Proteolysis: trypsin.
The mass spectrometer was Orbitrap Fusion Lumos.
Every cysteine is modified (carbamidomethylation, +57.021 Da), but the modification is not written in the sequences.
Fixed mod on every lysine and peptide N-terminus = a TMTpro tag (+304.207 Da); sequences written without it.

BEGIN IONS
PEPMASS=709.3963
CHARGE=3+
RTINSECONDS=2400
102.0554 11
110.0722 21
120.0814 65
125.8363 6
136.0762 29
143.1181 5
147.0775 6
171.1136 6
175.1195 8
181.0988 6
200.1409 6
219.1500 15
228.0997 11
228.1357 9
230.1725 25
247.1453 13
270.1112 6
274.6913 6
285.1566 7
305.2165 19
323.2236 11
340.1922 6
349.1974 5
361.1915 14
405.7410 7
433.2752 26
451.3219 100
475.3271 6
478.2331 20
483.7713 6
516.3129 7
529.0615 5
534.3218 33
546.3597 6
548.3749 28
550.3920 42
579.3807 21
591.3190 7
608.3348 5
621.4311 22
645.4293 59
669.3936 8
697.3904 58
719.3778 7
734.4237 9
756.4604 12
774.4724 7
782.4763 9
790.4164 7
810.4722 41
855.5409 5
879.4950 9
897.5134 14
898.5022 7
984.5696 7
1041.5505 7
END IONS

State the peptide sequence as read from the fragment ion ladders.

Since the precursor at m/z 709.3963 has charge 3+, its neutral mass is 2125.167 Da.

y series read C-terminus first; origin at water plus a proton (19.018):
y1 451.3219: +432.3041 = K(+304.21)
y2 550.3920: +99.0701 = V
y3 621.4311: +71.0391 = A
y5 855.5409: +234.1098 = a gap that could be A + Y, or F + S, or H + P
y6 984.5696: +129.0287 = E
Last y ion to whole peptide (MH+): 1141.60 = a gap, not read here

The b ladder begins at 1.007 (a proton) and is read from the N-terminus:
b1 433.2752: +432.2679 = Q with the terminal +304.21
b2 534.3218: +101.0466 = T
b3 697.3904: +163.0686 = Y
b4 810.4722: +113.0818 = L/I
b5 897.5134: +87.0412 = S
b7 1041.5505: +144.0371 = a gap that could be G + S

Joining the ladders at b 1041.5505 and y 984.5696: 101.06 = T

These steps get as far as QTYLS[gap 144.0371]TE[gap 234.1098]AVK, leaving the gaps open. Mass does not tell L from I, so L stands for either.

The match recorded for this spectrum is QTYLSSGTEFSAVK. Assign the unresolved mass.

144.0371 Da is SG, whose residues add up to 144.053.
234.1098 Da is FS, whose residues add up to 234.100.
Total: 2125.155 Da calculated, 2125.167 Da from the precursor.

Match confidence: confident
What each peak is: 102.0554: imm E | 120.0814: imm F | 136.0762: imm Y | 143.1181: internal AV-CO | 171.1136: internal AV | 305.2165: whole tag | 433.2752: b1+ | 451.3219: y1+ | 516.3129: b2-H2O+ | 534.3218: b2+ | 550.3920: y2+ | 621.4311: y3+ | 669.3936: a3+ | 697.3904: b3+ | 782.4763: a4+ | 810.4722: b4+ | 855.5409: y5+ | 879.4950: b5-H2O+ | 897.5134: b5+ | 984.5696: y6+ | 1041.5505: b7+